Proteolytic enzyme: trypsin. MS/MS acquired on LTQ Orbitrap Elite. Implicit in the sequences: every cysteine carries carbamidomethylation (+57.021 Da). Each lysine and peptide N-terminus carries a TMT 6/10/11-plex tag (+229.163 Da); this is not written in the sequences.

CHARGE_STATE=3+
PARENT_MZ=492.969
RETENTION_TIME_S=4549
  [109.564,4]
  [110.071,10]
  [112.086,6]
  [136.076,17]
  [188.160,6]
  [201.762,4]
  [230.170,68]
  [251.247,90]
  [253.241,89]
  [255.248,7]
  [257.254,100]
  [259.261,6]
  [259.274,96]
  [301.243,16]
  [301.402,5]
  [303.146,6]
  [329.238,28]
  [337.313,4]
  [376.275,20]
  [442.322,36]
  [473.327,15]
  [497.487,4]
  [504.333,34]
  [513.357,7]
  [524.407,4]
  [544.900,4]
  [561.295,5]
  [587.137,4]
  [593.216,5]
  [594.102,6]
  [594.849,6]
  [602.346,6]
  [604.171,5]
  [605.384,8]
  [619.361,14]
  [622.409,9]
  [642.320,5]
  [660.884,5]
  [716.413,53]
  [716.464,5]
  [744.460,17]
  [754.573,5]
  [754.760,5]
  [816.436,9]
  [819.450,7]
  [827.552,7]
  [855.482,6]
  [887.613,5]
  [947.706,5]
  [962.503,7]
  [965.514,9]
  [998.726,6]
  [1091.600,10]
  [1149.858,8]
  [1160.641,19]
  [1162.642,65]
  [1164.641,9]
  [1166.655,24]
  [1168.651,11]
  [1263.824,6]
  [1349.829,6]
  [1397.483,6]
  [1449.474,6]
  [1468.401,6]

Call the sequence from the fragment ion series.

Precursor at m/z 492.969 and 3+, hence neutral mass 1475.885 Da.

The y series goes from the C-terminus, and its starting value is water plus a proton (19.018):
y1 376.275: +357.257 = K(+229.16)
y2 504.333: +128.058 = Q
y3 619.361: +115.028 = D
y4 716.413: +97.052 = P
The whole peptide (MH+) lies 760.48 above the last y ion, matching a gap of unknown composition

In the b series, reading runs from the N-terminus and begins at a proton (1.007):
b1 329.238: +328.231 = V with the terminal +229.16
b2 442.322: +113.084 = L/I
b3 605.384: +163.062 = Y

Given the precursor mass, the b ion at 605.384 and the y ion at 716.413 break bonds that are 156.10 apart: R

The peptide matched here is VLYRPDQK; its mass is calculated as 1475.887 Da. Caveat: nothing in these steps tells L from I.

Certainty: near certain, 99%
What each peak is:
  230.17 cleaved tag
  716.41 y4
  442.32 b2
  504.33 y2
  329.24 b1
  376.28 y1
  744.46 b4-NH3
  136.08 imm. Y
  301.24 a1
  619.36 y3
  605.38 b3
  112.09 imm. R-NH3
  855.48 y5-NH3